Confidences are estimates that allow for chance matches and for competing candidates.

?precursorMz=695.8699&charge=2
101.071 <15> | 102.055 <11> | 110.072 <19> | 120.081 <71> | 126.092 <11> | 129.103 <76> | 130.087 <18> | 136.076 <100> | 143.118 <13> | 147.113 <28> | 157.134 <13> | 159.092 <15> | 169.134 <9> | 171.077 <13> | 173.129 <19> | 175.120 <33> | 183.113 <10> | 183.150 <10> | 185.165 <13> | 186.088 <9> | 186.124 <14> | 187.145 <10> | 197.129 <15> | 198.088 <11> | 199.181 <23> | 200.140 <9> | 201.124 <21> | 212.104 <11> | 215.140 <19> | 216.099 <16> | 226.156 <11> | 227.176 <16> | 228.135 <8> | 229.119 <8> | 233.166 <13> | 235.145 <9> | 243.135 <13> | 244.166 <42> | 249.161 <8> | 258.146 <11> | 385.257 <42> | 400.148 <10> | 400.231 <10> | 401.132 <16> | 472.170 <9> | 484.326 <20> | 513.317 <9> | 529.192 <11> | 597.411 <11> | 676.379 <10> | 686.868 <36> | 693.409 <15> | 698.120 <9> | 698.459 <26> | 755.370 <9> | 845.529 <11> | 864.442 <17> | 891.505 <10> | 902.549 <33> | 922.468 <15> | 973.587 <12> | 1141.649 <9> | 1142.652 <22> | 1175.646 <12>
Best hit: QSSDAGFTIVPLR (prob. 0.99)
Precursor error: +0.0 ppm
Order taken from the database: Q1-S2, S3-D4, P11-L12
Peak assignments:
y_1 +R 175.12
y_3 +PL 385.26
y_4 +V 484.33
y_5 +I 597.41
y_6 +T 698.46
y_7 +F 845.53
y_8 +G 902.55
y_9 +A 973.59
y_11 +SD 1175.65
b_2 +QS 216.10
b_2-18 198.09
b_4-18 400.15
b_4-17 401.13
b_5-17 472.17
b_6-17 529.19
a_1 101.07
precursor-18^2 686.87
imm F 120.08

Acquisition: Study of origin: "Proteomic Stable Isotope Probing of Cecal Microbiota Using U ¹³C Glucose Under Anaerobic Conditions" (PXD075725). Digestion was done with trypsin. Instrument used: Orbitrap Fusion Lumos. Fragmentation used: HCD.